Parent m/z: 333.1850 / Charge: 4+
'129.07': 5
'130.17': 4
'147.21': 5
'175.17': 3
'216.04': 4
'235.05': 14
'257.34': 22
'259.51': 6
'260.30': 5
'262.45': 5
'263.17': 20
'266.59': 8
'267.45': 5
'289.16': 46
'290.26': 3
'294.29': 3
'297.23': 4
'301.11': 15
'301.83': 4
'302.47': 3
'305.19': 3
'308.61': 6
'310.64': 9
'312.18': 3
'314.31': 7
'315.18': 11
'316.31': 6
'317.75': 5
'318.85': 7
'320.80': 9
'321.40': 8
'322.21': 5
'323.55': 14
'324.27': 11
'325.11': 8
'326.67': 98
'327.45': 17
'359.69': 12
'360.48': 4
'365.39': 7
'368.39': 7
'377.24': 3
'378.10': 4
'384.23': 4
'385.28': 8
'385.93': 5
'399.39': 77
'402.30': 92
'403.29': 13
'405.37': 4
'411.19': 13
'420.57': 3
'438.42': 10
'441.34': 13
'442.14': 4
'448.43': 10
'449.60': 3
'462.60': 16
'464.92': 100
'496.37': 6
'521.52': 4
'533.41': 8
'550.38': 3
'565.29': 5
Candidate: VVHQHPVMLNR (confidence 0.98)
Modified residues: none
Molecular formula: C58H96N20O14S
Precursor error: -2.0 ppm
Explained intensity: 43%
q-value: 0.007
Precursor neutral mass: 1328.711 Da
Fragment assignments:
y1	175.17
y2	289.16
y3	402.30
y4	533.41
y10³⁺	411.19
b5²⁺	301.11
b7²⁺	399.39
b8²⁺	464.92
y3+i	403.29

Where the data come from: Species listed for the study: Bathymodiolus thermophilus and Bathymodiolus azoricus. Sample conditions: material: gill tissue. Enzymatic digestion was performed using trypsin. Low-resolution MS/MS; allow 0.5 m/z on fragment masses.